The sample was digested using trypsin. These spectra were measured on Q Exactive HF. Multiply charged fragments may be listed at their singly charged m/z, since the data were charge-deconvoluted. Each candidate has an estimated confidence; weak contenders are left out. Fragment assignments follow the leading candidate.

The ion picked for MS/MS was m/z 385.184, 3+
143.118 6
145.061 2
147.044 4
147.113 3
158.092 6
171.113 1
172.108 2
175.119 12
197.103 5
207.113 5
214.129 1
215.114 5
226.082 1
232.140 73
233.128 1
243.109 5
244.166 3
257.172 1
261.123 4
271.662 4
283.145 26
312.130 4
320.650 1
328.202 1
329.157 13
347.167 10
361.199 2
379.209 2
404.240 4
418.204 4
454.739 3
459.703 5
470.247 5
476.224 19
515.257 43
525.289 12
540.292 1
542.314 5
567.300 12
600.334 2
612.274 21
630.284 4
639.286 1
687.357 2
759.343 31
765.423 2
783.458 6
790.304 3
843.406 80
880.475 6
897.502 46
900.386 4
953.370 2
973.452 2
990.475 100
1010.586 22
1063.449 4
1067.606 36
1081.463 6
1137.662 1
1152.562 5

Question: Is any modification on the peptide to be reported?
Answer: Negative.

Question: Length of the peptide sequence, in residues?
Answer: A total of 10 residues.

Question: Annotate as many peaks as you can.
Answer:
y1-NH3 158.092
y1 175.119
y2-H2O 214.129
y2-NH3 215.114
y2 232.140
a2 283.145
y3-H2O 329.157
y3 347.167
FGR internal 361.199
y4 418.204
FGRD internal 476.224
y5 515.257
y6-H2O 612.274
y6 630.284
b5 639.286
y8 843.406
y9-NH3 973.452
y9 990.475

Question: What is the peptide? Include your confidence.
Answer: YFGRDPADGR (99%)

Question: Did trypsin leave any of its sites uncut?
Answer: Yes: after R4 (1 in all).

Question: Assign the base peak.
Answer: At m/z 990.475 the ion is y9, which denotes the last 9 residues (FGRDPADGR), charge 1+.

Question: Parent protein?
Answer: Polyribonucleotide nucleotidyltransferase 1, mitochondrial (Pnpt1, Q8K1R3), residues 735 to 744.

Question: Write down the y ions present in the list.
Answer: y1, y2, y3, y4, y5, y6, y8 and y9.